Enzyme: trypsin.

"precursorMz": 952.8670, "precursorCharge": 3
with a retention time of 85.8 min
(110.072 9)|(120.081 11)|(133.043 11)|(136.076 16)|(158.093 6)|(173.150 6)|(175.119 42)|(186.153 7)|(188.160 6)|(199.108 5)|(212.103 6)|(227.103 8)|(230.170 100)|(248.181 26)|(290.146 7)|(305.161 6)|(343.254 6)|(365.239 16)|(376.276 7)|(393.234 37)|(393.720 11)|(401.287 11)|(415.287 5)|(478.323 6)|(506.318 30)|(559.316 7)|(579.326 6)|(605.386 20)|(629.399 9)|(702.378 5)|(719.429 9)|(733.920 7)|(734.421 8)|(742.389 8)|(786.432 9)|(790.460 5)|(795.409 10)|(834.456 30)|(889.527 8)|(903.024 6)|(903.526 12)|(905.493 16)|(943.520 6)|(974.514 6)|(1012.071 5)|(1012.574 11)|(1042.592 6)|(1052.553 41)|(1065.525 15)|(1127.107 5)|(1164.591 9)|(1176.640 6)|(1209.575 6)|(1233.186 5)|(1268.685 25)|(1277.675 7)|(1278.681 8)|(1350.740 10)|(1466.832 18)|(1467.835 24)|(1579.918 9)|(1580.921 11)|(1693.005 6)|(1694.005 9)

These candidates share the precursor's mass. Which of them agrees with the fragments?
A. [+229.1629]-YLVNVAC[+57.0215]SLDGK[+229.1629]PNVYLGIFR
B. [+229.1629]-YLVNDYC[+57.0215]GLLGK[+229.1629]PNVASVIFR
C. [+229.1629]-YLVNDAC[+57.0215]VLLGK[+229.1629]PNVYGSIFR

Best fit: C
The counts of b and y ions that match are 6 for A, 7 for B and 20 for C.

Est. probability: 99%
Peak annotations: 120.081 Imm-F | 133.043 Imm-C(cam) | 136.076 Imm-Y | 158.093 y1-NH3 | 175.119 y1 | 212.103 int. PN | 230.170 cleaved tag | 305.161 y2-NH3 | 365.239 a1 | 393.234 b1 | 415.287 int. GK[+229.1629] | 478.323 a2 | 506.318 b2 | 579.326 y5 | 605.386 b3 | 719.429 b4 | 733.920 y11++ | 734.421 y11++ 13C | 742.389 y6 | 790.460 y12++ | 834.456 b5 | 903.024 b12++ | 903.526 b12++ 13C | 905.493 b6 | 1012.071 y16++ | 1012.574 y16++ 13C | 1052.553 y9 | 1065.525 b7 | 1164.591 b8 | 1277.675 b9 | 1278.681 b9 13C | 1466.832 y11 | 1467.835 y11 13C | 1579.918 y12 | 1580.921 y12 13C | 1693.005 y13 | 1694.005 y13 13C